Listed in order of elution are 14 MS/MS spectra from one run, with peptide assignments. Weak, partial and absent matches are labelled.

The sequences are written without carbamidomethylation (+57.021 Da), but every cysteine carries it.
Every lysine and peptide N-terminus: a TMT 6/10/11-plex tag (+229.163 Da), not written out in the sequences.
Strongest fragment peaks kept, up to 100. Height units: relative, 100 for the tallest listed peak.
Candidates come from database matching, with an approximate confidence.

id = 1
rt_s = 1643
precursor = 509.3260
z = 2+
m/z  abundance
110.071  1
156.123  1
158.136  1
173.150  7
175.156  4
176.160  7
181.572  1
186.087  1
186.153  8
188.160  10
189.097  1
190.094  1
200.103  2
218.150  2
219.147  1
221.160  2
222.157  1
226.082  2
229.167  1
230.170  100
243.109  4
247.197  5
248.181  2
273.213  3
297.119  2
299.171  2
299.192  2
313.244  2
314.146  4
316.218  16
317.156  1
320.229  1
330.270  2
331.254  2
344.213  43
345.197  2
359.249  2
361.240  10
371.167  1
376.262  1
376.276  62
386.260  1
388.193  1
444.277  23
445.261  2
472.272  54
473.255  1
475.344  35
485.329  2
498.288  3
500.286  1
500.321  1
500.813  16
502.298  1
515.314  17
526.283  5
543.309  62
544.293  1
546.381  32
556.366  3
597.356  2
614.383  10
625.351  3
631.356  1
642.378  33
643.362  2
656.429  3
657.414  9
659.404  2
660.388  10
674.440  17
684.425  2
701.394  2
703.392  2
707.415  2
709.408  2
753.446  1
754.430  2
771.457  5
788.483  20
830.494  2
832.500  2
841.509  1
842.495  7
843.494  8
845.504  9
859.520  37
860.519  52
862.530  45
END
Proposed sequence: no reliable match

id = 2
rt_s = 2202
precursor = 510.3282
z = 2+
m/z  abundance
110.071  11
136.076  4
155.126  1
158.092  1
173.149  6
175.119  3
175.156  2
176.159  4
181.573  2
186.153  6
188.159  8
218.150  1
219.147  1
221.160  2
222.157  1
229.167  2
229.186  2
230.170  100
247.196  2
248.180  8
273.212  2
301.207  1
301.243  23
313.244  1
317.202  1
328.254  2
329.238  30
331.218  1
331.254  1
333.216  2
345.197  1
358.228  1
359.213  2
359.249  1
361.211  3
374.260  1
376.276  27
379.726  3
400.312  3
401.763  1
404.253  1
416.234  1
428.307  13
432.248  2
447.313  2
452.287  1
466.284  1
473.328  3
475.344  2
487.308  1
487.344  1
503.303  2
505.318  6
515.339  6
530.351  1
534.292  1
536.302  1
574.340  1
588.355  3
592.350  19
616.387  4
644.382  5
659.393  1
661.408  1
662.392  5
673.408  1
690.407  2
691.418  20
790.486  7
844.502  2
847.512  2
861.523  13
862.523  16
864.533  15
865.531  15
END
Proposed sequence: unassigned

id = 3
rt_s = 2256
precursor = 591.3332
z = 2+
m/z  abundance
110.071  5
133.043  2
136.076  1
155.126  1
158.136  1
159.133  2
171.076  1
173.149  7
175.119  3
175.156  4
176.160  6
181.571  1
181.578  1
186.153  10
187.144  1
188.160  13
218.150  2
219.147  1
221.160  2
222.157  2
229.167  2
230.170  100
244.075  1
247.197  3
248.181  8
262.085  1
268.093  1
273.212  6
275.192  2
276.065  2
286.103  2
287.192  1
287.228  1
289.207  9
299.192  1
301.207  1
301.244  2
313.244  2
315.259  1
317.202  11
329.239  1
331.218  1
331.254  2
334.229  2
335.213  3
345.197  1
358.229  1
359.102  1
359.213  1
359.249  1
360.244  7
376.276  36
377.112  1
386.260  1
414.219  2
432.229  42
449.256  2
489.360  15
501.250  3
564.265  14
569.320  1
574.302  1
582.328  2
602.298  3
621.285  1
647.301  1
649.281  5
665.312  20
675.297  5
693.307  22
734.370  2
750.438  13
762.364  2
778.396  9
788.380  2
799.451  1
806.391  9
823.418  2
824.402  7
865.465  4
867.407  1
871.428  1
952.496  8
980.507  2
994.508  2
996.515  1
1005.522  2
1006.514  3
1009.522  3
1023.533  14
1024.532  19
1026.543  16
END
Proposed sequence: unassigned

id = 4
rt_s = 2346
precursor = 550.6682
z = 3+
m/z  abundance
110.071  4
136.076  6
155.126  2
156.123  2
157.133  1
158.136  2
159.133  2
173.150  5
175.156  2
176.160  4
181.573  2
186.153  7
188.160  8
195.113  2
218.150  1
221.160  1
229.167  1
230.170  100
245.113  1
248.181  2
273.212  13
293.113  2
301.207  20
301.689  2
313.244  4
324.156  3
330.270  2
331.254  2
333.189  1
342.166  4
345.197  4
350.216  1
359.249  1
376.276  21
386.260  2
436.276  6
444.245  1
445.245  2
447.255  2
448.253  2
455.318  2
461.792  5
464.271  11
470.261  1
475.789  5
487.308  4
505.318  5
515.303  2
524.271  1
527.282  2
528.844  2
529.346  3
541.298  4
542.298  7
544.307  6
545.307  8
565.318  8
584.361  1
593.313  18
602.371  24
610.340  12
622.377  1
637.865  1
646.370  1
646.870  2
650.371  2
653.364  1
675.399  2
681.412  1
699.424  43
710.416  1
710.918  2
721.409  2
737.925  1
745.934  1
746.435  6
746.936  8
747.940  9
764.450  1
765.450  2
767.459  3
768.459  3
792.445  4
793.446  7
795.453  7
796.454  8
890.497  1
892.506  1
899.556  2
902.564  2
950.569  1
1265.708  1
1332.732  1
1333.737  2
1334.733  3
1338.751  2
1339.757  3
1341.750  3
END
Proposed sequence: unassigned

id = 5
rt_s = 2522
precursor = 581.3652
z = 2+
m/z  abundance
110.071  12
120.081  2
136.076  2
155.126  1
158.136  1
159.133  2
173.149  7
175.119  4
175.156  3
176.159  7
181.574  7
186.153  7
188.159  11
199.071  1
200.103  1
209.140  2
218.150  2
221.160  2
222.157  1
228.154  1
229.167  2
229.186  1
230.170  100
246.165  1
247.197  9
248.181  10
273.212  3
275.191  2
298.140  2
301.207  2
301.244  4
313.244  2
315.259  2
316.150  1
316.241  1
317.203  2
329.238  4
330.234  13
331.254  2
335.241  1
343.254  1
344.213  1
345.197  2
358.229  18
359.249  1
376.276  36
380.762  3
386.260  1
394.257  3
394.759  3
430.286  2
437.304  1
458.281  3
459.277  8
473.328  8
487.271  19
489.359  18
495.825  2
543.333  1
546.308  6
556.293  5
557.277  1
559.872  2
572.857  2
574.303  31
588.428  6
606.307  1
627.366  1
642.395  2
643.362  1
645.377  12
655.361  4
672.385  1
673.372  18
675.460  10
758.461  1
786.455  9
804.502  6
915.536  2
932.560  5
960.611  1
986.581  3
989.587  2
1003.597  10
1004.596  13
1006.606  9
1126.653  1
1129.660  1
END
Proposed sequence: DAASVLK
Match confidence: possible
Ions assigned: {"230.17": "cleaved tag", "317.20": "a1", "345.20": "b1", "359.25": "y1-17", "376.28": "y1", "459.28": "a3", "487.27": "b3", "489.36": "y2", "546.31": "a4", "556.29": "b4-18", "572.86": "prec-17^2", "574.30": "b4", "588.43": "y3", "645.38": "a5", "655.36": "b5-18", "673.37": "b5", "675.46": "y4", "758.46": "a6", "786.46": "b6"}

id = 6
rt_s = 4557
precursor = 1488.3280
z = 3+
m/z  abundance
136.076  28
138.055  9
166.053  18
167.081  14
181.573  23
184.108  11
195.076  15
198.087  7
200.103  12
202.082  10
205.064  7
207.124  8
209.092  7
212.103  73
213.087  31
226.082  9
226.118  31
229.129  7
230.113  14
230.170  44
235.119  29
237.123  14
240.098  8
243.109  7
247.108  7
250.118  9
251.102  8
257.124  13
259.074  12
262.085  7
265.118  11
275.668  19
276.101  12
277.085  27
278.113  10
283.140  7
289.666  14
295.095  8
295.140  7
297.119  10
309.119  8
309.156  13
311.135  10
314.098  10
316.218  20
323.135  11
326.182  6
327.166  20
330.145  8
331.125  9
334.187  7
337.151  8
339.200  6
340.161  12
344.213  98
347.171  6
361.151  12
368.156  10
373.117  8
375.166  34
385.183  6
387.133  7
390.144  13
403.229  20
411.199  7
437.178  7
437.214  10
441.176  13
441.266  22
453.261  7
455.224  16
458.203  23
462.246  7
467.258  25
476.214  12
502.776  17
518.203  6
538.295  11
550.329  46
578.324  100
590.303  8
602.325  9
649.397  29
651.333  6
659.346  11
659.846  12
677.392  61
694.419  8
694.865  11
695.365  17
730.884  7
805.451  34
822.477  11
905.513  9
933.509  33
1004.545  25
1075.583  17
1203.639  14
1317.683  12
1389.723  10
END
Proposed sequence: unidentified

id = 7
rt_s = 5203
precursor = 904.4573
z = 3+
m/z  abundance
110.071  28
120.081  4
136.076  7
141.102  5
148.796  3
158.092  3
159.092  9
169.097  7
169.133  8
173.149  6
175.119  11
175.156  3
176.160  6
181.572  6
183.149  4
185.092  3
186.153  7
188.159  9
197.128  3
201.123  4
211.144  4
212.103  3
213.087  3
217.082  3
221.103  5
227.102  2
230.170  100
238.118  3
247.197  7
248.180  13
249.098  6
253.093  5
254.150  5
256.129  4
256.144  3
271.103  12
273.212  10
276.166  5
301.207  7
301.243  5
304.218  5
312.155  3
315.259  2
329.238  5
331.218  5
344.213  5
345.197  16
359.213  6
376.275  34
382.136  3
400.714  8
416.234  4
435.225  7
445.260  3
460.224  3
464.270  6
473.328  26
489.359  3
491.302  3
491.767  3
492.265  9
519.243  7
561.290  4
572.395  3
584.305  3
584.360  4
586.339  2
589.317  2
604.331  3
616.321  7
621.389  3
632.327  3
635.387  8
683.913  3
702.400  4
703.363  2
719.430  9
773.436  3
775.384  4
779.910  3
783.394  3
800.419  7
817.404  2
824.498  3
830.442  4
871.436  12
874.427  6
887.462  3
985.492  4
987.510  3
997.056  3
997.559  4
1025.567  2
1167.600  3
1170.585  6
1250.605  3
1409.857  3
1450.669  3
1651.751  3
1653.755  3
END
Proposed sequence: no peptide assigned

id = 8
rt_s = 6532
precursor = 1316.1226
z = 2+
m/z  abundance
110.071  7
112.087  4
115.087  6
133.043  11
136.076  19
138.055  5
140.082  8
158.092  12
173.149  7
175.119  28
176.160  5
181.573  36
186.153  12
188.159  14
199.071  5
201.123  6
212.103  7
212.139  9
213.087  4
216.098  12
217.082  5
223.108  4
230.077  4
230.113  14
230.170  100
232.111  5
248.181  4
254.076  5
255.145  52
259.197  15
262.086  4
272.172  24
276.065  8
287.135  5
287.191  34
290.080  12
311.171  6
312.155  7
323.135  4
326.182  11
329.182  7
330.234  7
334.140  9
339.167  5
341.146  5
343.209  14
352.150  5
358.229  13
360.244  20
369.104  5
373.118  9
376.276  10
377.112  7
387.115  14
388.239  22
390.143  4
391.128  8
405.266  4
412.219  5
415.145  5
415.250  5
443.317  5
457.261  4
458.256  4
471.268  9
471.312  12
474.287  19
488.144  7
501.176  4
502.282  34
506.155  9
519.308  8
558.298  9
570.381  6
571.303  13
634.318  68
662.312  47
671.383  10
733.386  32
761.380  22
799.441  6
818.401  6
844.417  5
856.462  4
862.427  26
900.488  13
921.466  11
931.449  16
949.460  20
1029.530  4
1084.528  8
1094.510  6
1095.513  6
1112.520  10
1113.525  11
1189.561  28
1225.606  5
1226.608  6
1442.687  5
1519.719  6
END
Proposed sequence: no peptide assigned

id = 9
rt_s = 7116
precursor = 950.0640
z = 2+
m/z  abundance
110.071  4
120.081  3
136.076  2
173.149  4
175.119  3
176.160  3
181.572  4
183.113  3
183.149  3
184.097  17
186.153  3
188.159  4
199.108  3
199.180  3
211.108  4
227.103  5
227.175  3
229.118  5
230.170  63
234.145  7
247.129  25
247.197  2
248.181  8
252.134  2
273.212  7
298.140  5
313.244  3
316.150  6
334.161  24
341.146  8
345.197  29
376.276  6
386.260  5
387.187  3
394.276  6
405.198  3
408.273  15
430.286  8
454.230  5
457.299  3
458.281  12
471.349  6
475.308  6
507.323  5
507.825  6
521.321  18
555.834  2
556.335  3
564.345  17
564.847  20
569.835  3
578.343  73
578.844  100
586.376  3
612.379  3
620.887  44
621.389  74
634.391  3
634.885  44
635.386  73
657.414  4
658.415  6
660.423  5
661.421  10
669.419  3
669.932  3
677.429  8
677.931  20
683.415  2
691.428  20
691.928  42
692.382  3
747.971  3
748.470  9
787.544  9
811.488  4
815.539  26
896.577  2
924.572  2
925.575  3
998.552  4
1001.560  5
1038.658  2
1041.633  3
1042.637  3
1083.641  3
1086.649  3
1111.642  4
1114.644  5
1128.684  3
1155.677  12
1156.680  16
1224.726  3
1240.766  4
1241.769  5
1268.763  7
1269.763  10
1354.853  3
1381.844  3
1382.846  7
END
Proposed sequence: no reliable match

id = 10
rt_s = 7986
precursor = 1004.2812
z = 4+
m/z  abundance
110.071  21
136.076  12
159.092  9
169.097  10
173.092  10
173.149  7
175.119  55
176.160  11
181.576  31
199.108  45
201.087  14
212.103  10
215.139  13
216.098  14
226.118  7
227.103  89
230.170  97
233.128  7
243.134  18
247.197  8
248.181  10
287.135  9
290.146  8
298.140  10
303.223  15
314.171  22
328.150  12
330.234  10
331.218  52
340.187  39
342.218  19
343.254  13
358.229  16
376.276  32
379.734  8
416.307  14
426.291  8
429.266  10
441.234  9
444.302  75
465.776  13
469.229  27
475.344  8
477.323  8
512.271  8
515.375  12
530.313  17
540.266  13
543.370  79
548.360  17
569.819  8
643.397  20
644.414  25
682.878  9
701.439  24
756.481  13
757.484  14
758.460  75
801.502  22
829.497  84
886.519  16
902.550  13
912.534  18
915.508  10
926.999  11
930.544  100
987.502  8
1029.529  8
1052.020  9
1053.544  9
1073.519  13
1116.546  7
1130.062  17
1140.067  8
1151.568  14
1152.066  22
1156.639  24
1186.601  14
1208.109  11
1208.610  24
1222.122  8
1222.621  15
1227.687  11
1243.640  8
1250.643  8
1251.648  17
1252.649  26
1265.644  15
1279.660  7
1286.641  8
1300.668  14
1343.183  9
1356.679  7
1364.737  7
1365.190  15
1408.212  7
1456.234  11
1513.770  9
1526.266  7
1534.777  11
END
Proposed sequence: TLVTGGATPELEALIAEENALRGGYSTPQTLANRDR
Match confidence: probable
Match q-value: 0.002 | Protein: Calcium-activated potassium channel subunit alpha-1 (Kcnma1, Q08460) | Taxon: Mus musculus | Order not shown by the fragments: P9-E10, L11-R34
Ions assigned: {"136.08": "imm. Y", "175.12": "y1", "216.10": "internal TGG", "230.17": "cleaved tag", "287.14": "internal TGGA", "290.15": "y2", "303.22": "a1", "314.17": "internal LEA", "328.15": "internal TPE", "331.22": "b1", "340.19": "internal PEL", "416.31": "a2", "426.29": "b2-18", "441.23": "internal TPEL", "444.30": "b2", "469.23": "internal PELE", "515.38": "a3", "540.27": "internal PELEA", "543.37": "b3", "644.41": "b4", "701.44": "b5", "758.46": "b6", "801.50": "a7", "829.50": "b7", "902.55": "a8", "912.53": "b8-18", "930.54": "b8", "1053.54": "y9-17", "1151.57": "y21-17^2", "1152.07": "y21-17^2 isotope", "1156.64": "b10", "1208.11": "y22-17^2", "1208.61": "y22-17^2 isotope"}
Probably mixed in: QATLIPDDLFDATK [z=2] - y1 376.28, b2 429.27, y2 477.32, b3 530.31, y3 548.36, b4 643.40, b5 756.48, y9 1250.64

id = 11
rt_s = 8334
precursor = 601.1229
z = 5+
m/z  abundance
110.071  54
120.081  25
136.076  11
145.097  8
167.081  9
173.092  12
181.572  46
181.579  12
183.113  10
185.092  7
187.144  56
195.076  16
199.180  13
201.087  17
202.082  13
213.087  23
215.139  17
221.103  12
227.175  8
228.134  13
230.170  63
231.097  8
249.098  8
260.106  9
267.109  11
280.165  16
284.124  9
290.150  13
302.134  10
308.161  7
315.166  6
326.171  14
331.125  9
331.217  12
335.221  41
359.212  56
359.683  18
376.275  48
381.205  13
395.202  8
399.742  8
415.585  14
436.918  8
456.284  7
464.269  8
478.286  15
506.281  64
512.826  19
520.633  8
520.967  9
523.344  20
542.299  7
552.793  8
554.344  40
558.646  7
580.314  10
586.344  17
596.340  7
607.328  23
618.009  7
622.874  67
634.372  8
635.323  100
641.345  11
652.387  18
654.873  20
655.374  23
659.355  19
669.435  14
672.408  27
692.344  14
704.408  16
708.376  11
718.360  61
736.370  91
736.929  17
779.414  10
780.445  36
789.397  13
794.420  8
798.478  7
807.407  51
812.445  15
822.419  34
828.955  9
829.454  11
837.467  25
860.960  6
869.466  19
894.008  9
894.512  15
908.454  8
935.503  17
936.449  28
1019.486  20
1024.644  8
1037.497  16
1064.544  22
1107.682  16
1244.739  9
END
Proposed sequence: no confident match

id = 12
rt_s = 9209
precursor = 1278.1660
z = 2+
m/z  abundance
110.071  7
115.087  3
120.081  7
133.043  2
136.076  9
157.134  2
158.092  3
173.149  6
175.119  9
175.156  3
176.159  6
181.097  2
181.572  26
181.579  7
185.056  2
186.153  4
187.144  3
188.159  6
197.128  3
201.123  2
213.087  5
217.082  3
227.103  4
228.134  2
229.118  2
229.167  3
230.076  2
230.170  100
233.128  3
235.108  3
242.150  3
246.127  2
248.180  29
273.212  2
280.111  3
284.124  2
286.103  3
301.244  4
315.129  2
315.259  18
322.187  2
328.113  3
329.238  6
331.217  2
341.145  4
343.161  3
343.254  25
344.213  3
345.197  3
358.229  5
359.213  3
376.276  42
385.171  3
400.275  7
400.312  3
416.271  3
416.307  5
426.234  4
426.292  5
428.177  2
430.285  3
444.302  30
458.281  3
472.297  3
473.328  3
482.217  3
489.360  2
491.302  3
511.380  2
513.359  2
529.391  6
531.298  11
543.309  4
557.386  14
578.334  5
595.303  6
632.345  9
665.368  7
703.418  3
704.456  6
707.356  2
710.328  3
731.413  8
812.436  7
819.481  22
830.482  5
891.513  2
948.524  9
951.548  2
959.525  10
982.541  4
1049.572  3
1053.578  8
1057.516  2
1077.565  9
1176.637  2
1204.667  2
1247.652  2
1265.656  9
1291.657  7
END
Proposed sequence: unidentified
Part of the spectrum fits: LTIFDEEVDPDAGLFSSDK [z=2] - y1 376.28, b2 444.30, y2 491.30, b3 557.39, y3 578.33, y4 665.37, b4 704.46, y5 812.44, b5 819.48, b6 948.52, y7 982.54, y8 1053.58, b7 1077.57, b8 1176.64, y10 1265.66, b9 1291.66

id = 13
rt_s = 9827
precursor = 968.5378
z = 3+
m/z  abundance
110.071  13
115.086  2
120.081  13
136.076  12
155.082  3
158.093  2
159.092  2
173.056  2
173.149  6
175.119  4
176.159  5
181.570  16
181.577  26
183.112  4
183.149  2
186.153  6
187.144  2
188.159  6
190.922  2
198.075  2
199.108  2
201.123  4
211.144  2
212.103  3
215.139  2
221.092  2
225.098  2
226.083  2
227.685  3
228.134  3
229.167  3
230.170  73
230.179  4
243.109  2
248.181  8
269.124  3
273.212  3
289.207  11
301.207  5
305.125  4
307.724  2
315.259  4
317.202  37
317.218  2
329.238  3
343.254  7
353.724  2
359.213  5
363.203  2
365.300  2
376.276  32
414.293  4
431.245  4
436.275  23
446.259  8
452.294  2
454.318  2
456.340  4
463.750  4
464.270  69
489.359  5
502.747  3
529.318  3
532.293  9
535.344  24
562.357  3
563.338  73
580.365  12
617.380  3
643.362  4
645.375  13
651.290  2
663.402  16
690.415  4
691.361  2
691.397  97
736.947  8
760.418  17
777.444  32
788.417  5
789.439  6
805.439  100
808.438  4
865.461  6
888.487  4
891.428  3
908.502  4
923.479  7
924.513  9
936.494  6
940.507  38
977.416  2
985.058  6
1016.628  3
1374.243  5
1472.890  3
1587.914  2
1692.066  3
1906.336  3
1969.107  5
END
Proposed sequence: no peptide assigned

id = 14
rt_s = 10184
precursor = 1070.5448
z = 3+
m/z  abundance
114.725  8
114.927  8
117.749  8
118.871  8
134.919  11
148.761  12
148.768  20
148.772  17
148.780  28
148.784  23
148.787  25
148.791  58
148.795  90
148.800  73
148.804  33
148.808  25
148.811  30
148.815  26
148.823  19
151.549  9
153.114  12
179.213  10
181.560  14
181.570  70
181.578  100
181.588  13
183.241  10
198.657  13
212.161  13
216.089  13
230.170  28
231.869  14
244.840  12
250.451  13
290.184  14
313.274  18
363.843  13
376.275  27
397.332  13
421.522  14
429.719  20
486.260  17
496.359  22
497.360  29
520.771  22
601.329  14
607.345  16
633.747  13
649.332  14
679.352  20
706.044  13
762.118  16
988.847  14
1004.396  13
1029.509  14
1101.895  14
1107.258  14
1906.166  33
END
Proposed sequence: none found

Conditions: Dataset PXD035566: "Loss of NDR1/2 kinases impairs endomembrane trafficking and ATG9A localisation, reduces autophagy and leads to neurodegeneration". Derived from Mus musculus. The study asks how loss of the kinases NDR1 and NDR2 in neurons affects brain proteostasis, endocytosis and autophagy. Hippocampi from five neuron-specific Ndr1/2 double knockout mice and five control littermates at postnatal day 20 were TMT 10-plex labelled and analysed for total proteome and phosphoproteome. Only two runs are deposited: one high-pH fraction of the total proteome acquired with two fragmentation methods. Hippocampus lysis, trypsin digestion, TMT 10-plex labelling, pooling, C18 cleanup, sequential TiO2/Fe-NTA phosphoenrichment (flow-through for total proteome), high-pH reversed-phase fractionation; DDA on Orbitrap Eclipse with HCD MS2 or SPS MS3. The sample: strain: C57BL/6J background; material: hippocampus; time: postnatal day 20; extract: total proteome (phospho-enrichment flow-through), high-pH reversed-phase fraction; tmt mix: 5 control and 5 Ndr1/2 double knockout hippocampi; fraction: high-pH fraction 4. Enzyme: trypsin. Acquired on Orbitrap Eclipse with HCD.